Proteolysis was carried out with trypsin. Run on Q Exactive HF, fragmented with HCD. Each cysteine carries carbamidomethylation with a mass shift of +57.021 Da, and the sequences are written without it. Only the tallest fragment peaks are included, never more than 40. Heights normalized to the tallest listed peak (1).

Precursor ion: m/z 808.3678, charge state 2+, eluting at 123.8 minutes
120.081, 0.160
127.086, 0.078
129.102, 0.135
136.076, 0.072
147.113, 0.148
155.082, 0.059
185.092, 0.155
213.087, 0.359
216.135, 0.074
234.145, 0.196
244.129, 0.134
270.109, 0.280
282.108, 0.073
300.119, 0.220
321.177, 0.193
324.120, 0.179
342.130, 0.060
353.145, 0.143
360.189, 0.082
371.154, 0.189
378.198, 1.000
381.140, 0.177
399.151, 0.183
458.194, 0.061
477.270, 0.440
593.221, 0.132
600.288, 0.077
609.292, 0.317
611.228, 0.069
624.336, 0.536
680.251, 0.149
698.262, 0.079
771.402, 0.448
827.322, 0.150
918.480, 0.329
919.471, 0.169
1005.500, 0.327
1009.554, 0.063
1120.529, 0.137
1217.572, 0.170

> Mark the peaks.
147.11 y1 +K | 234.15 y2 +S | 321.18 y3 +S | 378.20 y4 +G | 477.27 y5 +V | 624.34 y6 +F | 771.40 y7 +F | 918.48 y8 +F | 1005.50 y9 +S | 1120.53 y10 +D | 1217.57 y11 +P | 609.29 y11(2+) | 342.13 b3 +(-17.03)-QET | 399.15 b4 +G | 611.23 b6 +PD | 698.26 b7 +S | 129.10 y1-18 | 216.14 y2-18 | 360.19 y4-18 | 600.29 y11-18(2+) | 324.12 b3-18 | 381.14 b4-18 | 593.22 b6-18 | 680.25 b7-18 | 827.32 b8-18 | 213.09 a2 | 371.15 a4 | 127.09 internal GP-28 | 155.08 internal GP | 244.13 internal VGS | 270.11 internal GPD | 282.11 internal PDS-18 | 300.12 internal PDS | 120.08 Imm-F

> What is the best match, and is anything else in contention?
(-17.03)-QETGPDSFFFVGSSK
Certainty: 0.99

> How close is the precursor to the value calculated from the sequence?
Calc. m/z 808.3674, error +0.5 ppm.